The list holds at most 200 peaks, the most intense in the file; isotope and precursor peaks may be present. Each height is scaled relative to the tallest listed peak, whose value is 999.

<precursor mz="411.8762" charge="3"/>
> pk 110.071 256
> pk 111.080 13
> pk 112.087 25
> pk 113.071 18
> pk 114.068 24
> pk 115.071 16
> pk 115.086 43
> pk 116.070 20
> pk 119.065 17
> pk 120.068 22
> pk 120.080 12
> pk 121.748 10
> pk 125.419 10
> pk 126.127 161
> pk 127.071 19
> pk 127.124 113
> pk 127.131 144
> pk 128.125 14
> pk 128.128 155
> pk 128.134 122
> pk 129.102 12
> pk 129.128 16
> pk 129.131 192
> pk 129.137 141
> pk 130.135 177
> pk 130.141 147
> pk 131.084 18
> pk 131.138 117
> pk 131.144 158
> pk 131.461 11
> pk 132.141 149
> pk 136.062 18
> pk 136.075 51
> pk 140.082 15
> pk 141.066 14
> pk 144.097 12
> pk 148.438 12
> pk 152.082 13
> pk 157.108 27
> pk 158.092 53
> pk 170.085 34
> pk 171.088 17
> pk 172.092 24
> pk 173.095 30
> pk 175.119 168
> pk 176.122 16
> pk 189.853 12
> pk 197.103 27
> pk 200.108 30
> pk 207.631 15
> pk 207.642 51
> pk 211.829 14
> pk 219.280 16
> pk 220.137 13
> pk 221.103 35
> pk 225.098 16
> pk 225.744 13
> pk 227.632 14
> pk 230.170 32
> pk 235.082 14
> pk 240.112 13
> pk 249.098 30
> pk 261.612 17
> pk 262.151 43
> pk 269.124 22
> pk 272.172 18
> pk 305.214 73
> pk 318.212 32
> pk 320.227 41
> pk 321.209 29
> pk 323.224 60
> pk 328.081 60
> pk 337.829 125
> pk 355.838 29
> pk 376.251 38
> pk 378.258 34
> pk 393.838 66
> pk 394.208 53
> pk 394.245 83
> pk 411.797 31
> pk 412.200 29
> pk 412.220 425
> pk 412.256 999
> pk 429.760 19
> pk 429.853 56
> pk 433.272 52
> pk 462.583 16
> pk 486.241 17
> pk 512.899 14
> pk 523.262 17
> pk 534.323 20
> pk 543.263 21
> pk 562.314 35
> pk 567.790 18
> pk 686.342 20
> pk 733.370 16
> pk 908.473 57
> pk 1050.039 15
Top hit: [TMTpro]-AGEEGSHSR
Assignment confidence: 0.99
Other possibilities: -
Formula: C43[13C]7H81N15[15N]2O19
Backbone bonds with an ion: 8 of 8
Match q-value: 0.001
Source protein: NAD-dependent protein deacetylase sirtuin-7 (Sirt7, Q8BKJ9)
Species: Mus musculus
Precursor neutral mass: 1232.607 Da
Order not fixed by the main ion series: none
Marked peaks:
immonium H: 110.071
reporter: 129.131
reporter: 130.135
y1: 175.119
reporter: 126.127
reporter: 131.144
reporter: 128.128
reporter: 132.141
reporter: 130.141
reporter: 127.131
reporter: 129.137
reporter: 128.134
reporter: 131.138
reporter: 127.124
cleaved tag: 305.214
y1-17: 158.092
b2: 433.272
y2: 262.151
b1: 376.251
b3: 562.314
y3^2: 200.108
y1-18: 157.108
immonium R-17: 112.087
y5: 543.263
a3: 534.323
y4: 486.241
y1 iso1: 176.122
reporter: 129.128
reporter: 128.125

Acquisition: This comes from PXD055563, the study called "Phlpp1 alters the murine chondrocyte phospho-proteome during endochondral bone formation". Sample from Mus musculus. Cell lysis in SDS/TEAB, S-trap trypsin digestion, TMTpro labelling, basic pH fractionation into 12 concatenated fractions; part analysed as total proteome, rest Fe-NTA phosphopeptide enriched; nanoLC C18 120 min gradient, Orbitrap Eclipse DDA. Sample details: material: chondrocytes; extract: total protein (unenriched); fraction: 08. Proteolysis was carried out with trypsin.